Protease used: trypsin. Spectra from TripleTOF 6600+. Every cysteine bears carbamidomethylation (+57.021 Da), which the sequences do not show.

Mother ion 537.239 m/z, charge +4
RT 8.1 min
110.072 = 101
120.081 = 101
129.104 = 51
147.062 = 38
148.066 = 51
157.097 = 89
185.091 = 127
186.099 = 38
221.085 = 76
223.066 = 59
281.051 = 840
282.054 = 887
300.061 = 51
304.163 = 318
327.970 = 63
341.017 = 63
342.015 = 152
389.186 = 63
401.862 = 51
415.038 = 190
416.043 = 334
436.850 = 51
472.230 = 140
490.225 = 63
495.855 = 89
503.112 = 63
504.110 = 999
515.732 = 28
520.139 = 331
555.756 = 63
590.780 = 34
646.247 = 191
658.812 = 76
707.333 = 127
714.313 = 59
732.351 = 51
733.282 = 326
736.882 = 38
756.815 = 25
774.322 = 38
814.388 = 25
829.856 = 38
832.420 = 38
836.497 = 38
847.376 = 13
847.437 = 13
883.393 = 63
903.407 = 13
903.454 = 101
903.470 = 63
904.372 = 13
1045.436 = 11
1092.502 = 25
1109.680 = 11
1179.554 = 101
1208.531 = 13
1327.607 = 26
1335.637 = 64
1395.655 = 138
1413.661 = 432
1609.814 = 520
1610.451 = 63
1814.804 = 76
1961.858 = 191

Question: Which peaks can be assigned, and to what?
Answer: y2 +ER 304.163; y4 +AD 490.225; y6 +SH 714.313; y9 +LQH 1092.502; y10 +S 1179.554; y11^2 +H 658.812; y12 +P 1413.661; y12^2 707.333; y16 1814.804; y17 +F 1961.858; b2 +SP 185.091; b4 +FG 389.186; b7 +DND 733.282; y12-18 1395.655; a2 157.097; int(PFGDND) 646.247; imm(H) 110.072; imm(F) 120.081

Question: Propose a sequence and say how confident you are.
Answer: SPFGDNDPHSLQHSHADER
Confidence in the match: near certain

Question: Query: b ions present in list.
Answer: b2, b4 and b7.